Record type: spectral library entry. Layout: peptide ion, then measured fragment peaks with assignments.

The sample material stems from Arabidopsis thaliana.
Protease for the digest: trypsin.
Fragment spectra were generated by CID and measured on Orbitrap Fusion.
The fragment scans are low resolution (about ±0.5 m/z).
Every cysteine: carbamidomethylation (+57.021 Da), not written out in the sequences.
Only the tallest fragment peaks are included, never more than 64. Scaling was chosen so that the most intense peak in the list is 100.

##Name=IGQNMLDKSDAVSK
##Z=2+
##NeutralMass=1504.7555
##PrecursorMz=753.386
Product m/z,I %,assignment
717.91,100.0,
718.47,83.6,
735.29,33.3,
744.98,30.2,
744.30,29.6,
734.46,25.9,y7
1272.73,24.2,b12
696.72,22.4,
700.44,20.6,
697.08,20.5,y13 2+
743.90,19.7,
744.61,17.7,precursor-H2O 2+
404.21,16.2,y4
721.81,16.2,
639.58,15.2,
962.46,14.3,y9
1102.62,14.0,b10
727.32,13.2,
681.30,13.1,
849.43,12.1,y8
661.31,12.0,
659.05,11.9,
735.86,11.9,
695.65,11.8,
659.92,11.8,
732.72,11.8,
621.70,10.1,
639.11,9.8,
679.22,9.6,
789.60,9.6,
604.44,9.5,y11 2+
743.60,9.4,
962.82,8.9,
572.75,8.8,
721.23,8.7,
638.60,8.2,
696.23,8.1,
1093.69,7.9,y10
1359.81,7.8,b13
726.42,7.8,
731.37,7.7,
668.28,7.7,y12 2+
630.30,7.5,
658.28,7.5,
741.27,7.4,
654.77,7.3,
607.46,7.3,
560.15,7.3,
772.40,7.3,b7
717.26,7.2,y7-NH3
773.23,7.2,
1103.54,7.2,b10 13C
720.15,7.1,
722.68,7.0,
573.51,6.9,
683.70,6.9,
392.41,6.8,
745.46,6.8,
699.60,6.8,
743.24,6.7,
679.80,6.6,
702.42,6.5,
657.69,6.5,
871.44,6.5,
Match probability: 99%

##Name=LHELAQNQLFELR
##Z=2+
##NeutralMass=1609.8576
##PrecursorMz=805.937
Product m/z,I %,assignment
789.03,100.0,
788.43,86.2,b7-H2O or y6-NH3
779.57,81.5,
793.79,79.3,
1360.83,74.0,y11
797.39,72.1,precursor-H2O 2+
1118.70,62.5,y9
1047.58,60.3,y8
796.91,51.5,
775.49,49.5,
783.45,49.5,
380.20,48.1,b3
749.30,47.1,y12 2+
778.98,46.3,
796.50,45.6,
564.26,40.8,y4 or b5
1231.74,40.1,y10
749.76,36.4,
753.78,35.9,
797.85,34.2,
1033.75,34.2,
677.43,32.8,y5
919.73,32.5,y7
770.69,32.3,
787.34,31.3,
1119.58,30.0,y9 13C
781.22,29.0,
1048.65,28.4,y8 13C
771.18,26.9,
251.05,26.9,b2
784.26,26.5,
288.22,26.5,y2
735.39,26.2,
790.33,24.2,
729.80,24.2,
792.82,23.9,
764.66,23.8,
787.82,23.5,
362.19,23.2,b3-H2O
692.17,23.2,b6
1361.78,22.7,y11 13C
753.29,22.3,
770.27,22.2,
795.41,21.3,
774.83,21.3,
1436.83,20.9,b12
759.12,20.8,
771.58,20.8,
536.29,20.1,a5
689.78,19.9,
754.36,19.8,
678.29,19.7,
723.86,19.6,
675.24,19.6,b6-NH3
904.55,19.5,
745.69,19.2,
773.71,19.0,
748.31,18.7,
748.79,18.7,
757.63,18.5,
639.27,17.7,
765.97,17.3,
691.84,16.9,
756.42,16.9,
Match probability: 99%